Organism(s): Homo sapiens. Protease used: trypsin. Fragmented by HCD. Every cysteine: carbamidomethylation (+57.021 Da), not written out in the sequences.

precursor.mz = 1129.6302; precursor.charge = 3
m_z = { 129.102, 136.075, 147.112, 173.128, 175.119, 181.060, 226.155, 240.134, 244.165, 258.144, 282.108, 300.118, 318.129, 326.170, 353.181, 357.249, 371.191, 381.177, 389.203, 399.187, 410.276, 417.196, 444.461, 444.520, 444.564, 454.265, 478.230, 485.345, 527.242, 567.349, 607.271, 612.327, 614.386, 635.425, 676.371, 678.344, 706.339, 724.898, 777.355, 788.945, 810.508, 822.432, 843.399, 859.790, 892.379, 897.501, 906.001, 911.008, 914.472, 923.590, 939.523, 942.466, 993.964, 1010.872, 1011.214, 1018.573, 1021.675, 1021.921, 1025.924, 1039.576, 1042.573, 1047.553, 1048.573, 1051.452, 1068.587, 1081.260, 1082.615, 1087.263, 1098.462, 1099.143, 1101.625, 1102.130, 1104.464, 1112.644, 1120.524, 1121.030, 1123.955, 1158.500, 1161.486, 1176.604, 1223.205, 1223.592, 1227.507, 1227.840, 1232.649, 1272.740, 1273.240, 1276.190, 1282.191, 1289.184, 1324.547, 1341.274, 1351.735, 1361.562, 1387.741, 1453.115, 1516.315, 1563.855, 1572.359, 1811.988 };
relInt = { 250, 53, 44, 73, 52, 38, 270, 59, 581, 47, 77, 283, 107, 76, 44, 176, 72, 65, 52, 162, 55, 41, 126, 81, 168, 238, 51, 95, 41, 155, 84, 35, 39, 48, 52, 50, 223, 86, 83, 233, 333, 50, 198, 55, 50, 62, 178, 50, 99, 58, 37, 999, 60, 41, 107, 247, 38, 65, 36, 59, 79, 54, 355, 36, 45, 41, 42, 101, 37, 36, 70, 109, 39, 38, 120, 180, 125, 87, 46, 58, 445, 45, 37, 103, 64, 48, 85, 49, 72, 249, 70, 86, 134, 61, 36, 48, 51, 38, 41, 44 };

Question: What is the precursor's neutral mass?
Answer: 3385.869 Da, from (m/z − 1.00728) × 3.

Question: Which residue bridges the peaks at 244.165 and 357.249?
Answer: The gap is 113.084, which matches leucine or isoleucine (L/I), residue mass 113.084.

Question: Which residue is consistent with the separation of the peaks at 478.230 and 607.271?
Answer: The interval measures 129.041 and matches glutamate (E), residue mass 129.043.

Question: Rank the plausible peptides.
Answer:
1) KGYEEVHVPALKPKPFGSEEQLLPVEKLPK - 0.99

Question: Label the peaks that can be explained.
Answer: 147.112: y1, 244.165: y2, 357.249: y3, 485.345: y4, 614.386: y5, 810.508: y7, 923.590: y8, 906.001: y16++, 1018.573: y18++, 1082.615: y19++, 1223.205: y22++, 1272.740: y23++, 1341.274: y24++, 478.230: b4, 607.271: b5, 706.339: b6, 843.399: b7, 942.466: b8, 612.327: b11++, 1351.735: b12, 676.371: b12++, 724.898: b13++, 788.945: b14++, 911.008: b16++, 939.523: b17++, 1047.553: b19++, 1232.649: b22++, 1289.184: b23++, 1572.359: b28++, 129.102: y1-H2O, 226.155: y2-H2O, 1563.855: b28-NH3++, 678.344: a6, 914.472: a8, 1123.955: p-NH3+++, 240.134: int. EK-H2O, 258.144: int. EK, 326.170: int. PVE, 353.181: int. EQL-H2O, 371.191: int. EQL, 410.276: int. PALK, 454.265: int. PVEK, 567.349: int. PVEKL, 635.425: int. PALKPK, 136.075: imm. Y, 1273.240: y23++ M+1

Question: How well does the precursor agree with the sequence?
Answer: Theoretical m/z = 1129.6289, thus error = +1.1 ppm.

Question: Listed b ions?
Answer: b4, b5, b6, b7, b8, b11, b12, b13, b14, b16, b17, b19, b22, b23 and b28.

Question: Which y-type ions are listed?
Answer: y1, y2, y3, y4, y5, y7, y8, y16, y18, y19, y22, y23 and y24.